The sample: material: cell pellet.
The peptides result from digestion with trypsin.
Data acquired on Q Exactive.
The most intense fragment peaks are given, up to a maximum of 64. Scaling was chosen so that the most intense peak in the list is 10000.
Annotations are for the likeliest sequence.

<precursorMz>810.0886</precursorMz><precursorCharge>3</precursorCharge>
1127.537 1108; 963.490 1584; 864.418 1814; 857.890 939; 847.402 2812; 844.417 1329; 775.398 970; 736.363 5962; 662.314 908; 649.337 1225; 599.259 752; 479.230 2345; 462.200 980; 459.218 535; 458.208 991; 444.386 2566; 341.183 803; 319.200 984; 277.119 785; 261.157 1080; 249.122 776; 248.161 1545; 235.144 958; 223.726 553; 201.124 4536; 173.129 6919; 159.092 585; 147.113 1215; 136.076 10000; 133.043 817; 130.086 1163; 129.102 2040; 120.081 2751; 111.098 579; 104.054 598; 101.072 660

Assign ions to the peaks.
y1 = 147.113; y2 = 248.161; y3 = 319.200; y4 = 479.230; y6 = 649.337; y7 = 736.363; y8 = 864.418; y9 = 963.490; b2 = 201.124; b6 = 662.314; b7 = 775.398; y1-18 = 129.102; y1-17 = 130.086; y4-17 = 462.200; y8-17 = 847.402; b4-18 = 459.218; b8-18 = 844.417; a2 = 173.129; FE-28 internal = 249.122; FE internal = 277.119; imm(Q) = 101.072; imm(F) = 120.081; imm(C(cam)) = 133.043; imm(Y) = 136.076

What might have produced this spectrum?
TVFEQGISIVDLYVQSGLC(cam)ATK
Probability correct: 99%

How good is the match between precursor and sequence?
That is an error of +3.5 ppm, since the calculated m/z is 810.0858.

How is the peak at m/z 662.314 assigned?
Ion: b6. m/z: 662.314. Corresponds to the first 6 residues (TVFEQG), charge 1+.

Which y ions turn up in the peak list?
y1, y2, y3, y4, y6, y7, y8 and y9.